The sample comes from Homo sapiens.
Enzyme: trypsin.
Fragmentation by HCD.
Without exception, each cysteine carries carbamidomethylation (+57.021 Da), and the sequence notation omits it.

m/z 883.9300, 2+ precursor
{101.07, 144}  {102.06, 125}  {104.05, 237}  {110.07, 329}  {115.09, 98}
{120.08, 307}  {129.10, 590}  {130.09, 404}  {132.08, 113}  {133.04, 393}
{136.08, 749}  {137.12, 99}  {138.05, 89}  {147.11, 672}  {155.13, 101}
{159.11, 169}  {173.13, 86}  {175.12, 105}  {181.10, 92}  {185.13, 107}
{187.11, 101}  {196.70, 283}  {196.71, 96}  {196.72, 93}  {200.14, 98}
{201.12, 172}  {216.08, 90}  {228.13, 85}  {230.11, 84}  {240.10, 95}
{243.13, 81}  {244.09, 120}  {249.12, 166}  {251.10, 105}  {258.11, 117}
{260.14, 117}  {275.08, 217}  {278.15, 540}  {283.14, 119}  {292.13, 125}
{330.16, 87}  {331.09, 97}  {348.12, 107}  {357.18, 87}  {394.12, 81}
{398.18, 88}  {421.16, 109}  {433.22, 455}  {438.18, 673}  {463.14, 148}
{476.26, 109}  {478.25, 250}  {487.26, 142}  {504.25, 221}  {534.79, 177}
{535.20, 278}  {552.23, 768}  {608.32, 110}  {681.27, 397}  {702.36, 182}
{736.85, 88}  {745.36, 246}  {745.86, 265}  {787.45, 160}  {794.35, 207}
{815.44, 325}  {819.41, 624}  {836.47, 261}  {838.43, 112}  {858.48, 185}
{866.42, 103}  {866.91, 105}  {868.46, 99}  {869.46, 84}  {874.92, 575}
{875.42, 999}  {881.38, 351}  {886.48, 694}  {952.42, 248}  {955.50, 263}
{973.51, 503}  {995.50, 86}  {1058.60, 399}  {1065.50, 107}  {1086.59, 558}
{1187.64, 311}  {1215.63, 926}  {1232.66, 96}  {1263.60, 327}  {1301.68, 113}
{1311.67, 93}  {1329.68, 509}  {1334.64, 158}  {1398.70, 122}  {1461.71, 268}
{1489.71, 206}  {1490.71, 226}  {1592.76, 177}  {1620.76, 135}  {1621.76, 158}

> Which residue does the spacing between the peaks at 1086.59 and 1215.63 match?
Gap: 129.04 | Match: glutamate (E) | Residue mass: 129.04

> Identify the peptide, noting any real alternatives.
  EFRAPTLASLENCMK [near certain]

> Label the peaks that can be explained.
147.11 y1, 278.15 y2, 438.18 y3, 552.23 y4, 681.27 y5, 794.35 y6, 881.38 y7, 952.42 y8, 1065.50 y9, 1263.60 y11, 1334.64 y12, 819.41 y14++, 433.22 b3, 504.25 b4, 702.36 b6, 815.44 b7, 886.48 b8, 973.51 b9, 487.26 b9++, 1086.59 b10, 1215.63 b11, 608.32 b11++, 1329.68 b12, 1489.71 b13, 745.36 b13++, 1620.76 b14, 129.10 y1-H2O, 130.09 y1-NH3, 260.14 y2-H2O, 421.16 y3-NH3, 535.20 y4-NH3, 868.46 b8-H2O, 869.46 b8-NH3, 955.50 b9-H2O, 478.25 b9-H2O++, 534.79 b10-H2O++, 1311.67 b12-H2O, 736.85 b13-NH3++, 102.06 a1, 249.12 a2, 476.26 a4, 787.45 a7, 858.48 a8, 1058.60 a10, 1187.64 a11, 1301.68 a12, 1461.71 a13, 1592.76 a14, 874.92 parent-H2O++, 875.42 parent-NH3++, 173.13 internal SL-CO, 185.13 internal LA, 201.12 internal SL, 243.13 internal LE, 244.09 internal EN, 275.08 internal NC, 330.16 internal SLE, 357.18 internal LEN, 104.05 imm. M, 120.08 imm. F, 133.04 imm. C(cam), 745.86 b13++ M+1, 1490.71 b13 M+1, 1621.76 b14 M+1

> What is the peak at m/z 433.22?
The ion observed at m/z 433.22 is b3. It represents the first 3 residues (EFR), charge 1+.

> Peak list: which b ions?
b3, b4, b6, b7, b8, b9, b10, b11, b12, b13 and b14.

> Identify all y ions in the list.
y1, y2, y3, y4, y5, y6, y7, y8, y9, y11, y12 and y14.